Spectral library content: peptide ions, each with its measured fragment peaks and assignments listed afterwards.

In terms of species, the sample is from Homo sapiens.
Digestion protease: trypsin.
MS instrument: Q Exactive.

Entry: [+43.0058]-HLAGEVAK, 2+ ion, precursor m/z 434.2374
60.04 | 8%
71.06 | 8%
72.08 | 39% "immonium V"
74.06 | 18%
84.04 | 9% "immonium E-18"
84.08 | 43% "immonium K-17"
86.10 | 54% "immonium L/I"
98.98 | 11%
102.06 | 8% "immonium E"
110.07 | 53% "immonium H"
111.09 | 14%
120.08 | 11%
127.09 | 8%
129.10 | 57% "y1-18"
130.09 | 25% "y1-17"
136.08 | 100%
139.12 | 38%
147.04 | 9%
147.11 | 28% "y1"
175.12 | 21%
181.07 | 16% "b1"
181.10 | 8%
207.11 | 8%
217.06 | 11%
218.15 | 13% "y2"
223.16 | 11%
249.14 | 8%
251.15 | 13%
305.15 | 18%
409.22 | 8%
446.27 | 14%
503.28 | 10% "y5"
534.23 | 10%
561.30 | 27%
574.33 | 12% "y6"
605.34 | 28%
672.33 | 15%
687.40 | 11% "y7"
824.46 | 30%
850.44 | 11%
Assignment confidence: 90%